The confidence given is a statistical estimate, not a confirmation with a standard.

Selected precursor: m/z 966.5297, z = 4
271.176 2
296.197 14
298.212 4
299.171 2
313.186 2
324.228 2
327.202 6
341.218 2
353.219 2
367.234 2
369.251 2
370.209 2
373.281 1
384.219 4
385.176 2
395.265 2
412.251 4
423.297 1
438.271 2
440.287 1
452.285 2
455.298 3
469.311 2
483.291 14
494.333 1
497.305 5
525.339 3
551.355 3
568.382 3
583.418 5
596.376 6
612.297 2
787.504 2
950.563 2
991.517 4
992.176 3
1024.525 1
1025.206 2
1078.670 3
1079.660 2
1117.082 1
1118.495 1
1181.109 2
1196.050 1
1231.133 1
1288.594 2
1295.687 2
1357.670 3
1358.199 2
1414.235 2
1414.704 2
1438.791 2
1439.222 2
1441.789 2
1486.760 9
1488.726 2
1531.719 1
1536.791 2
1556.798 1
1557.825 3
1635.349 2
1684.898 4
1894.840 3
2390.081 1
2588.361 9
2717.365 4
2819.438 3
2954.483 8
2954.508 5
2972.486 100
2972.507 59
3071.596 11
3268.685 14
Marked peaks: 373.281 is y3, 583.418 is y5, 787.504 is y7, 950.563 is y8, 1078.670 is y9, 1441.789 is y12, 1684.898 is y14, 1181.109 is y20 2+, 2588.361 is y23, 2717.365 is y24, 2972.507 is y27, 1486.760 is y27 2+, 991.517 is y27 3+, 3071.596 is y28, 1024.525 is y28 3+, 298.212 is b3, 369.251 is b4, 440.287 is b5, 497.305 is b6, 596.376 is b7, 2954.508 is y27-H2O, 469.311 is a6, 568.382 is a7, 296.197 is int(VPV), 299.171 is int(AAGV), 313.186 is int(IAAG), 324.228 is int(PII), 327.202 is int(AIAA), 353.219 is int(GVPV), 395.265 is int(VPVV)
ID: LAIAAGVPVVPGTEGAVETFEAVKDFTDKYGFPIIIK
Confidence: fairly confident
Modified residues: none | Formula: C182H284N40O52 | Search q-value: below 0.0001 | Protein match: Pyruvate carboxylase (SMACR_05967, A0A8S8ZUM7) | Residues: 145-181 | Protein's organism: Sordaria macrospora | Neutral mass: 3862.090 Da | Residues the ladder does not order: L1-I3, P8-V9, P11-T13, G15-V17, E18-V23, K24-D25, F26-D28, G31-F32, P33-I34, I35-K37

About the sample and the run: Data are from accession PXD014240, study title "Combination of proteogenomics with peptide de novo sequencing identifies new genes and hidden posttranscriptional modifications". Sample organism: Sordaria macrospora. The sample: strain: R19027 (wild type); genotype: wild type; genome: PRJNA391581; material: mycelium; time: 7 days; medium: BMM liquid medium; method: trypsin digestion, pH 8. enzyme=trypsin.